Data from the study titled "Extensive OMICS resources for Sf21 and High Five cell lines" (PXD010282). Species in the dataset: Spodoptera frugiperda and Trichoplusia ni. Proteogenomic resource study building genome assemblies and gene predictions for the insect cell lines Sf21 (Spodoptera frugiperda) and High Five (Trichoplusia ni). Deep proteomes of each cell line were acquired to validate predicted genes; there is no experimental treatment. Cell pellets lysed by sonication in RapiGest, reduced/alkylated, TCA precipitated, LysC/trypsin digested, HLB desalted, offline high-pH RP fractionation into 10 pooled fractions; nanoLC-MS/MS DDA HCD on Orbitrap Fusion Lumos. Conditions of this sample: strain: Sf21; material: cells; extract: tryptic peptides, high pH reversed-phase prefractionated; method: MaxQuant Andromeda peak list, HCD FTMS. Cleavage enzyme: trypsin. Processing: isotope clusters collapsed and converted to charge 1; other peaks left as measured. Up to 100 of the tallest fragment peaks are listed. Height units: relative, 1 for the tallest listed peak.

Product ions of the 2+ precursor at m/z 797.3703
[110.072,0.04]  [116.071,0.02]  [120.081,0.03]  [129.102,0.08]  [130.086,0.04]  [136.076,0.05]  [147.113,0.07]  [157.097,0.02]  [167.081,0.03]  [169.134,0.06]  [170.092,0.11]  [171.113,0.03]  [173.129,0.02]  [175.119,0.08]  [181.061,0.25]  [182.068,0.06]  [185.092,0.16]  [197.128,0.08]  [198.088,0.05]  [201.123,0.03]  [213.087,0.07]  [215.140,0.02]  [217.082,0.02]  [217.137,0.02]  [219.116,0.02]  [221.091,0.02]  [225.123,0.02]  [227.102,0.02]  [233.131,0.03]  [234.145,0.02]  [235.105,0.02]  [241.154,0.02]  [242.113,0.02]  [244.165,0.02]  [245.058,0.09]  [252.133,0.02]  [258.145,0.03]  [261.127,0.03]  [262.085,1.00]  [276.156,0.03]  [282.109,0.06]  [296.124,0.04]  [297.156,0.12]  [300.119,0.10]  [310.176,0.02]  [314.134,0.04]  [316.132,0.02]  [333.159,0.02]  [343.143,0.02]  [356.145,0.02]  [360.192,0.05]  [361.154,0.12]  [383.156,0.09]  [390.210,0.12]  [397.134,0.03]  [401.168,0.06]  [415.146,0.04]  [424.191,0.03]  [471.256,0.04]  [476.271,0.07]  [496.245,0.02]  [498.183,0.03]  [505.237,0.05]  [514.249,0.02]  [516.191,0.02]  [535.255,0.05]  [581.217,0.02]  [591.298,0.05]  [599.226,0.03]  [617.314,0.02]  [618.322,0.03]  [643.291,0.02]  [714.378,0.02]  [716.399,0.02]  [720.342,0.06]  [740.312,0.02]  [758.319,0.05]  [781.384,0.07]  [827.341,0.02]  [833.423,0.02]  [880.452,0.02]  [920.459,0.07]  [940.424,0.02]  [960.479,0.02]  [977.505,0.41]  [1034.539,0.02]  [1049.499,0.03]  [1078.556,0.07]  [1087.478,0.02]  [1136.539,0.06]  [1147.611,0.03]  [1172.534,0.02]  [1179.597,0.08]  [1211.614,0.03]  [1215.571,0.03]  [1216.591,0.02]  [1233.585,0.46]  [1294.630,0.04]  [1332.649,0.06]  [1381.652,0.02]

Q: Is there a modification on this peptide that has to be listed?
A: Affirmative: oxidation on M2.

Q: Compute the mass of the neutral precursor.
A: 1592.726 Da = 2 × (m/z − 1.00728).

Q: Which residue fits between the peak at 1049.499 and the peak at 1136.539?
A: Measured gap 87.040 versus residue mass 87.032: a match to serine (S).

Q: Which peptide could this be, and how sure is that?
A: NM[Oxidation]VPSESIEDSLEK [high, 99%]

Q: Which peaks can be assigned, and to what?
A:
129.102 y1-18
130.086 y1-17
147.113 y1
198.088 b2-64
245.058 b2-17
258.145 y2-18
262.085 b2
276.156 y2
296.124 PSE-18 internal
297.156 b3-64
314.134 PSE internal
333.159 a3
343.143 b3-18
361.154 b3
401.168 PSES internal
476.271 y4
514.249 PSESI internal
591.298 y5
643.291 PSESIE internal
720.342 y6
833.423 y7
920.459 y8
1049.499 y9
1136.539 y10
1215.571 y11-18
1233.585 y11
1332.649 y12

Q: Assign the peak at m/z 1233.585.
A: m/z 1233.585 is identified as y11, representing the last 11 residues (PSESIEDSLEK), charge 1+.